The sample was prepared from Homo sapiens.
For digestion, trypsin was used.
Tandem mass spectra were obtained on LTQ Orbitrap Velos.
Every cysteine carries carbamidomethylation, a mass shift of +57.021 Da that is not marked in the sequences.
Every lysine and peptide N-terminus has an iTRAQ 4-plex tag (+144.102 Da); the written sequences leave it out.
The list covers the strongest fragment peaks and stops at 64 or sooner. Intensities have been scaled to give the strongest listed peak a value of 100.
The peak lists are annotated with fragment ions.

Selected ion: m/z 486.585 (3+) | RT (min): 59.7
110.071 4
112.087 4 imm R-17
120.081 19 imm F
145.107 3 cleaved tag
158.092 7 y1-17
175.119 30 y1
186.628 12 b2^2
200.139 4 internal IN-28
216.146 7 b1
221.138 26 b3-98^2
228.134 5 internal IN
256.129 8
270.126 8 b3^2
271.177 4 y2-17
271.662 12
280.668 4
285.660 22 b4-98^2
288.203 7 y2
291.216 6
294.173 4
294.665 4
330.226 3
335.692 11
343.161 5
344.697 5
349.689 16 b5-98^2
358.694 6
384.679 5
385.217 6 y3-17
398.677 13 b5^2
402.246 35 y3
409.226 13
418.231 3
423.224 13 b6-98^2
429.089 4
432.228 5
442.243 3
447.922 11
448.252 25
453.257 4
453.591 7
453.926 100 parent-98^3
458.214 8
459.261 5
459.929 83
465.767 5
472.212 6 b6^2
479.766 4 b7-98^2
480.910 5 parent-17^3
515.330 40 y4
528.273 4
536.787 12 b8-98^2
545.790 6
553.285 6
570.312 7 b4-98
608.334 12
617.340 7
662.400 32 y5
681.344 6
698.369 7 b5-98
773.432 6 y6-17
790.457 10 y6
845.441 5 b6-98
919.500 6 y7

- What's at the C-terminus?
  Arginine, i.e. R.

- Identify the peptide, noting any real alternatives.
  ARS(+79.97)EQFINLR [99%]

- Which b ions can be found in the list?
  b1, b2, b3, b5 and b6.